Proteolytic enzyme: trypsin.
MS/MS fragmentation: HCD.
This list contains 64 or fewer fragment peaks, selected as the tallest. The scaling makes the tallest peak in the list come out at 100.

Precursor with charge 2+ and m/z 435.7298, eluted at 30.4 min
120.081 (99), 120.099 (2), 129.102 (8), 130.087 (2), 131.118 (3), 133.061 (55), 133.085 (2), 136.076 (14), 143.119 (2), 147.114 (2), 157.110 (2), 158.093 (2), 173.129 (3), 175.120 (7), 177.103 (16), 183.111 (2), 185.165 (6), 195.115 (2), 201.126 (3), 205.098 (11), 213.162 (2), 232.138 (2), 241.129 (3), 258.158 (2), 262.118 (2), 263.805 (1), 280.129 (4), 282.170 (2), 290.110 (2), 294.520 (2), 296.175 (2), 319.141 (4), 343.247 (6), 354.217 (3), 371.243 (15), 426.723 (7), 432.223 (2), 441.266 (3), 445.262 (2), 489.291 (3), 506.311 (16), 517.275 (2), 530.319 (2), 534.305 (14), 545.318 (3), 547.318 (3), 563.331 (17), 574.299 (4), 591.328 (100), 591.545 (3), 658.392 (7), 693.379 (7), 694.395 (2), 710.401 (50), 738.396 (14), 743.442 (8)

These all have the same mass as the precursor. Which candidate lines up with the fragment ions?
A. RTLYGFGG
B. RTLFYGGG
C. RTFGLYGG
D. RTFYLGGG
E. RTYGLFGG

Choice A, RTLYGFGG. Matching the b and y ions to the spectrum gives 7 for A, 4 for B, 3 for C, 3 for D and 5 for E.

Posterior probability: 95%
Interpreted peaks: 120.081: Imm-F; 133.061: y2; 136.076: Imm-Y; 177.103: int GF-CO; 205.098: int GF; 241.129: b2-NH3; 258.158: b2; 262.118: y3-H2O; 280.129: y3; 319.141: y4-H2O; 343.247: a3; 354.217: b3-NH3; 371.243: b3; 426.723: parent-H2O++; 506.311: a4; 517.275: b4-NH3; 534.305: b4; 563.331: a5; 574.299: b5-NH3; 591.328: b5; 710.401: a6; 738.396: b6